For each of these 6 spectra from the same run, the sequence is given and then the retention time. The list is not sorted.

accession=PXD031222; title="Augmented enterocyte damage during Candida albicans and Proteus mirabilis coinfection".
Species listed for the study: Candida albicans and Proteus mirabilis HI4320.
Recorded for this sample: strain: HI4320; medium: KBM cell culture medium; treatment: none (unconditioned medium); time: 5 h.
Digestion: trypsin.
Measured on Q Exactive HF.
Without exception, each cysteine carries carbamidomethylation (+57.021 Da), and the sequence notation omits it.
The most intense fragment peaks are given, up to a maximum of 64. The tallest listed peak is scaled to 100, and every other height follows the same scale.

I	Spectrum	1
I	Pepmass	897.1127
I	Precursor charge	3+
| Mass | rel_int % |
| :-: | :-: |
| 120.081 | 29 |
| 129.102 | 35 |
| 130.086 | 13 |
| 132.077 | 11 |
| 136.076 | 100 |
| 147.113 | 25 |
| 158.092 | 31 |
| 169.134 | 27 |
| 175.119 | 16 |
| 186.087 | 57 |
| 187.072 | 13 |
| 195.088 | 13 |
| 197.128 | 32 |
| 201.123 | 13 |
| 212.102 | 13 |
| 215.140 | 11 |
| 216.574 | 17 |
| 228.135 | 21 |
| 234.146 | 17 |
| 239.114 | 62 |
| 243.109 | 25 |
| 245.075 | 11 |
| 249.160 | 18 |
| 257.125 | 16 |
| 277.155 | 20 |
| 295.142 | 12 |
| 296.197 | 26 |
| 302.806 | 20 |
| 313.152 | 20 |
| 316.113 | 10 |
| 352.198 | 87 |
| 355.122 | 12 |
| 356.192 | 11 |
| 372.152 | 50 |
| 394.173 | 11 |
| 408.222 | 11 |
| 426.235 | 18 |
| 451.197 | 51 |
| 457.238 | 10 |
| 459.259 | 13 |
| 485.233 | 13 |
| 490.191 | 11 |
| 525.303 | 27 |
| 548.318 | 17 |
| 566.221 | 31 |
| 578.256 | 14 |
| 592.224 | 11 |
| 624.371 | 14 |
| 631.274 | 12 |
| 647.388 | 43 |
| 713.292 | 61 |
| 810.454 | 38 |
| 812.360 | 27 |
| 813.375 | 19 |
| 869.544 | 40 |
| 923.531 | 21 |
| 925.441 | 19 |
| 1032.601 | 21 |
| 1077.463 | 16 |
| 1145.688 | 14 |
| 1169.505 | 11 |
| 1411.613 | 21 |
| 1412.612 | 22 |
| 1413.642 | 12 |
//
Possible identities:
1. THLPVVYLNQIGGQDELVFDGCSK (very high)
Ion assignments: 147.11 (y1 +K); 234.15 (y2 +S); 394.17 (y3 +C); 451.20 (y4 +G); 566.22 (y5 +D); 713.29 (y6 +F); 812.36 (y7 +V); 925.44 (y8 +L); 1169.51 (y10 +DE); 1411.61 (y13 +GGQ); 239.11 (b2 +TH); 352.20 (b3 +L); 548.32 (b5 +PV); 647.39 (b6 +V); 810.45 (b7 +Y); 923.53 (b8 +L); 129.10 (y1-H2O); 130.09 (y1-NH3); 169.13 (PV-CO internal); 197.13 (PV internal); 228.14 (LN internal); 243.11 (NQ internal); 245.08 (DE internal); 249.16 (YL-CO internal); 277.16 (YL internal); 296.20 (PVV internal); 356.19 (LNQ internal); 459.26 (PVVY internal); 120.08 (immonium F); 136.08 (immonium Y); 1412.61 (y13 iso1)
Likely also present: NAADLYLYPNTLVVVK/2 at m/z 897.00, with 186.09 (b2); 257.13 (b3); 372.15 (b4); 485.23 (b5); 869.54 (y8); 1032.60 (y9); 1145.69 (y10)
Elution time: 147.0 minutes

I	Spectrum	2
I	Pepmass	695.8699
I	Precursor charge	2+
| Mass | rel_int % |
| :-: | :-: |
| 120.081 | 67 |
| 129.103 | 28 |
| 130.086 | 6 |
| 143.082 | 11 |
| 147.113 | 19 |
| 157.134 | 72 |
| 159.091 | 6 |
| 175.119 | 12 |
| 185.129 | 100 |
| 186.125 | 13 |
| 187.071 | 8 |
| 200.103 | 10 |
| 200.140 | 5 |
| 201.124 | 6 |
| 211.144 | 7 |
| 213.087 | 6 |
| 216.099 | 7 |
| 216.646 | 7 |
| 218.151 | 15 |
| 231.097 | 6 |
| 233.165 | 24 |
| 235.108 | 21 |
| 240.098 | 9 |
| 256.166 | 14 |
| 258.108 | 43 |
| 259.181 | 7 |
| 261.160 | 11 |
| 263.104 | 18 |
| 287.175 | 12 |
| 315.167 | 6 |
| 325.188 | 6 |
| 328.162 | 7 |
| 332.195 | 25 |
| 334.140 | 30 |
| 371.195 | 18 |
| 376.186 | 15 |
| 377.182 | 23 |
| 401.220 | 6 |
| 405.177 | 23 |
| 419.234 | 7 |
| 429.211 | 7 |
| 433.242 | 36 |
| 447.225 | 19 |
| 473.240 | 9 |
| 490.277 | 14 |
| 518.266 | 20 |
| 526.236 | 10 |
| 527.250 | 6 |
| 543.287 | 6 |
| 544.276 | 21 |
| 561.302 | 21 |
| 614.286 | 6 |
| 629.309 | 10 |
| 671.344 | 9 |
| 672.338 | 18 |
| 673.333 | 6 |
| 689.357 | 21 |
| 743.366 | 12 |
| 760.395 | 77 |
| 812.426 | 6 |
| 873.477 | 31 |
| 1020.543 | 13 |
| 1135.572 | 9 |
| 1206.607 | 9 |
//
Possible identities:
1. IAADFIAQQTNAK (very high)
Ion assignments: 147.11 (y1 +K); 218.15 (y2 +A); 332.20 (y3 +N); 433.24 (y4 +T); 561.30 (y5 +Q); 689.36 (y6 +Q); 760.40 (y7 +A); 873.48 (y8 +I); 1020.54 (y9 +F); 1135.57 (y10 +D); 1206.61 (y11 +A); 185.13 (b2 +IA); 256.17 (b3 +A); 371.20 (b4 +D); 518.27 (b5 +F); 129.10 (y1-H2O); 130.09 (y1-NH3); 200.14 (y2-H2O); 201.12 (y2-NH3); 315.17 (y3-NH3); 543.29 (y5-H2O); 544.28 (y5-NH3); 671.34 (y6-H2O); 672.34 (y6-NH3); 743.37 (y7-NH3); 812.43 (b8-H2O); 157.13 (a2); 143.08 (AA internal); 187.07 (AD internal); 200.10 (AQ internal); 216.10 (TN internal); 233.17 (FI-CO internal); 235.11 (DF-CO internal); 258.11 (AAD internal); 261.16 (FI internal); 263.10 (DF internal); 328.16 (AQQ internal); 334.14 (ADF internal); 376.19 (DFI internal); 405.18 (AADF internal); 429.21 (AQQT internal); 447.23 (ADFI internal); 120.08 (immonium F)
Elution time: 56.7 minutes

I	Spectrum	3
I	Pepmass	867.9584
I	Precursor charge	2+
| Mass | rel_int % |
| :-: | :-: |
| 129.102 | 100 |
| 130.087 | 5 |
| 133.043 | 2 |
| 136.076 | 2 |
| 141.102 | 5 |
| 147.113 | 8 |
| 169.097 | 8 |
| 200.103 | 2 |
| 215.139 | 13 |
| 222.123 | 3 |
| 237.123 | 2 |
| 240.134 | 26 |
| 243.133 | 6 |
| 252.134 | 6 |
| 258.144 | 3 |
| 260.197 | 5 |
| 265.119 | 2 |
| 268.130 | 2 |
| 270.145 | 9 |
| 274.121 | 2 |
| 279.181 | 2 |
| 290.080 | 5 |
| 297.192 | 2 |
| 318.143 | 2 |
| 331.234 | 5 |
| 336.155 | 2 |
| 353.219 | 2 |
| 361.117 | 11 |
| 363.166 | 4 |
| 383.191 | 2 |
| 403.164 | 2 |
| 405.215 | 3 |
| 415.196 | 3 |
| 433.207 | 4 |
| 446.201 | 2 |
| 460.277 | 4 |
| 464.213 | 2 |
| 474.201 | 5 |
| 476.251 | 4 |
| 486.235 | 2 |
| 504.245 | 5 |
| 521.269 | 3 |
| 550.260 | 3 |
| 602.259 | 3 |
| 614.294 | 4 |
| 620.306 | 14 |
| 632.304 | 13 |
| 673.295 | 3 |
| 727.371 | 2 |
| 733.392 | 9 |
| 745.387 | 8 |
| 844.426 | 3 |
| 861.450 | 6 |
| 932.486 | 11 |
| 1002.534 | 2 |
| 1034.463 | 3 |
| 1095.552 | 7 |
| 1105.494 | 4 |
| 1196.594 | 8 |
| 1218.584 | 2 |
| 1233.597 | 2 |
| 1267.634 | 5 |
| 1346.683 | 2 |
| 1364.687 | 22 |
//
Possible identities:
1. LEKPATYAQICEAIK (very high)
Ion assignments: 147.11 (y1 +K); 260.20 (y2 +I); 331.23 (y3 +A); 460.28 (y4 +E); 620.31 (y5 +C); 733.39 (y6 +I); 861.45 (y7 +Q); 932.49 (y8 +A); 1095.55 (y9 +Y); 1196.59 (y10 +T); 1267.63 (y11 +A); 1364.69 (y12 +P); 243.13 (b2 +LE); 129.10 (y1-H2O); 130.09 (y1-NH3); 844.43 (y7-NH3); 1346.68 (y12-H2O); 353.22 (b3-H2O); 215.14 (a2); 252.13 (PAT-H2O internal); 270.15 (PAT internal); 297.19 (KPA internal); 318.14 (ATY-H2O internal); 336.16 (ATY internal); 361.12 (CEA internal); 363.17 (YAQ internal); 403.16 (ICE internal); 433.21 (PATY internal); 464.21 (TYAQ internal); 474.20 (ICEA internal); 476.25 (YAQI internal); 504.25 (PATYA internal); 632.30 (PATYAQ internal); 133.04 (immonium C(cam)); 136.08 (immonium Y)
Elution time: 63.7 minutes

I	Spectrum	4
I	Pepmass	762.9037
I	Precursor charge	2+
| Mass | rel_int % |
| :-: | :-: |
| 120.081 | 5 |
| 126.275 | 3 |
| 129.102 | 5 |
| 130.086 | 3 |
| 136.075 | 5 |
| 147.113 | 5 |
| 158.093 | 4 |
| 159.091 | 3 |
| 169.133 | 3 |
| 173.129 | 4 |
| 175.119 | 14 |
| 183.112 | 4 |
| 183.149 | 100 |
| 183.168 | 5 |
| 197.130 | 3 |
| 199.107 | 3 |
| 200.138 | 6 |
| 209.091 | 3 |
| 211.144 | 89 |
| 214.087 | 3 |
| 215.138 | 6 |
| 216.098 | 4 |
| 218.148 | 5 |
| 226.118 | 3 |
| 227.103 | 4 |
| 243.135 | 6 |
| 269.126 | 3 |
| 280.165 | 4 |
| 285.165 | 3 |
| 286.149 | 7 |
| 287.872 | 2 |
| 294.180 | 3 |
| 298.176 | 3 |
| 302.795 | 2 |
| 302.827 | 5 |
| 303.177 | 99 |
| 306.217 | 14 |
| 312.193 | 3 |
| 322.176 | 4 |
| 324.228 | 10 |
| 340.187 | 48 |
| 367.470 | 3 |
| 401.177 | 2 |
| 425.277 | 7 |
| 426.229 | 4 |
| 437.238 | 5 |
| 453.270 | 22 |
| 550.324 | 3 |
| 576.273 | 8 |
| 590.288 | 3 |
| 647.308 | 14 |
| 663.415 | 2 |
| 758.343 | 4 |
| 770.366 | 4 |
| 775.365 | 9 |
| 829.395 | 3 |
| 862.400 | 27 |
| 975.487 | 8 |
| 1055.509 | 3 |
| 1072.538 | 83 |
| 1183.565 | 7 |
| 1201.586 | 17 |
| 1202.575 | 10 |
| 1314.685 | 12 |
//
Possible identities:
1. LPIEPISQASADQR (very high)
Ion assignments: 175.12 (y1 +R); 303.18 (y2 +Q); 576.27 (y5 +SAD); 647.31 (y6 +A); 775.37 (y7 +Q); 862.40 (y8 +S); 975.49 (y9 +I); 1072.54 (y10 +P); 1201.59 (y11 +E); 211.14 (b2 +LP); 324.23 (b3 +I); 453.27 (b4 +E); 550.32 (b5 +P); 158.09 (y1-NH3); 285.17 (y2-H2O); 286.15 (y2-NH3); 401.18 (y3-NH3); 758.34 (y7-NH3); 1055.51 (y10-NH3); 1183.57 (y11-H2O); 306.22 (b3-H2O); 183.15 (a2); 425.28 (a4); 199.11 (EP-CO internal); 209.09 (EP-H2O internal); 215.14 (IE-CO internal); 216.10 (SQ internal); 227.10 (EP internal); 243.14 (IE internal); 280.17 (PIS-H2O internal); 298.18 (PIS internal); 322.18 (PIE-H2O internal); 340.19 (PIE internal); 437.24 (PIEP internal)
Elution time: 57.6 minutes

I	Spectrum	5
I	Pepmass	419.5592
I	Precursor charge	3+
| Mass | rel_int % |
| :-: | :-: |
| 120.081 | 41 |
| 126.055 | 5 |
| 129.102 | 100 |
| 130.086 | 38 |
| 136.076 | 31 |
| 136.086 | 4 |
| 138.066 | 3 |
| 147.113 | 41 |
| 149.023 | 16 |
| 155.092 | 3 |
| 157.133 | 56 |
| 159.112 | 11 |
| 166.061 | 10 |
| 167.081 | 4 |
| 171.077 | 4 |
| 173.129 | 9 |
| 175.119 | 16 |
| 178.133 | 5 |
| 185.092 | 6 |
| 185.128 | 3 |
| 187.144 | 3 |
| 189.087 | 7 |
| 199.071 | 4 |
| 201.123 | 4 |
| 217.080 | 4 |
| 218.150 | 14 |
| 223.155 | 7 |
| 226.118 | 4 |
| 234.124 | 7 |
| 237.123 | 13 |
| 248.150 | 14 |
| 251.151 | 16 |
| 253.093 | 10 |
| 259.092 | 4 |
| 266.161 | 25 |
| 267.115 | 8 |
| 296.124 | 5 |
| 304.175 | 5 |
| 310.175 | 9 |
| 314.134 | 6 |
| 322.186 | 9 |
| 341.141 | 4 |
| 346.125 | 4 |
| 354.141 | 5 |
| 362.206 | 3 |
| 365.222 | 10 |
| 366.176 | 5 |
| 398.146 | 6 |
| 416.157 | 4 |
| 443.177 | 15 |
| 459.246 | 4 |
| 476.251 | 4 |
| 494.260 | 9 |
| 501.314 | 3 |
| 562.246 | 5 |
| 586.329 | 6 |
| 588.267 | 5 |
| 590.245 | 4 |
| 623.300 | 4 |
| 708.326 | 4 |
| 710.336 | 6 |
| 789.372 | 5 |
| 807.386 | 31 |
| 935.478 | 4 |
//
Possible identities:
1. AIHKPSEEFAK (very high)
Ion assignments: 147.11 (y1 +K); 218.15 (y2 +A); 365.22 (y3 +F); 494.26 (y4 +E); 623.30 (y5 +E); 710.34 (y6 +S); 807.39 (y7 +P); 935.48 (y8 +K); 185.13 (b2 +AI); 322.19 (b3 +H); 129.10 (y1-H2O); 130.09 (y1-NH3); 201.12 (y2-NH3); 476.25 (y4-H2O); 789.37 (y7-H2O); 459.25 (y8-H2O++); 304.18 (b3-H2O); 157.13 (a2); 296.12 (PSE-H2O internal); 314.13 (PSE internal); 346.13 (SEE internal); 443.18 (PSEE internal); 590.25 (PSEEF internal); 120.08 (immonium F)
Elution time: 19.0 minutes

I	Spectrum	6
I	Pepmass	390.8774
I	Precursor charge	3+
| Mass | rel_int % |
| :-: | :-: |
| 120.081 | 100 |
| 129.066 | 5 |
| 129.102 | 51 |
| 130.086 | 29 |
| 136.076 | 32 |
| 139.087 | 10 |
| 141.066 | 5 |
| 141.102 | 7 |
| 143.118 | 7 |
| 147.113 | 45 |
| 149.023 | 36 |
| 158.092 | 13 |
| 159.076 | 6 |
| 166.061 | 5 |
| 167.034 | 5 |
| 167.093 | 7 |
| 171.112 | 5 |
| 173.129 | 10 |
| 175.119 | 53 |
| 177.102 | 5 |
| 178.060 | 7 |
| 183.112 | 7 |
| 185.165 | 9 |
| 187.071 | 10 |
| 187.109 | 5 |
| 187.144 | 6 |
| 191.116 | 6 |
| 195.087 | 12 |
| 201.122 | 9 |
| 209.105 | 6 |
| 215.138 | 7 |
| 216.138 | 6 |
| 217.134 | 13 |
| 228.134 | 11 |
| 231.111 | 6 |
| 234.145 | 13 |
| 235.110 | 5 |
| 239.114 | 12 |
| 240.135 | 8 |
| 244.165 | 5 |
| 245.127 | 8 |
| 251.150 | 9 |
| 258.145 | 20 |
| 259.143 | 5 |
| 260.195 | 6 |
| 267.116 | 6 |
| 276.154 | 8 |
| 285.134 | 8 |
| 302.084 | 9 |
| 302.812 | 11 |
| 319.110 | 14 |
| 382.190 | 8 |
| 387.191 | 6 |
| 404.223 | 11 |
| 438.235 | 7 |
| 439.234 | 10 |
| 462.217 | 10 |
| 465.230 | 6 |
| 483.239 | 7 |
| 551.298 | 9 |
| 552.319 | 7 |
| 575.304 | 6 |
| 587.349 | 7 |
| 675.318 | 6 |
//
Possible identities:
1. MIHTLLGEEK (very high)
Ion assignments: 147.11 (y1 +K); 276.15 (y2 +E); 462.22 (y4 +GE); 575.30 (y5 +L); 245.13 (b2 +MI); 382.19 (b3 +H); 483.24 (b4 +T); 129.10 (y1-H2O); 130.09 (y1-NH3); 258.15 (y2-H2O); 387.19 (y3-H2O); 465.23 (b4-H2O); 439.23 (b8-H2O++); 217.13 (a2)
Elution time: 33.5 minutes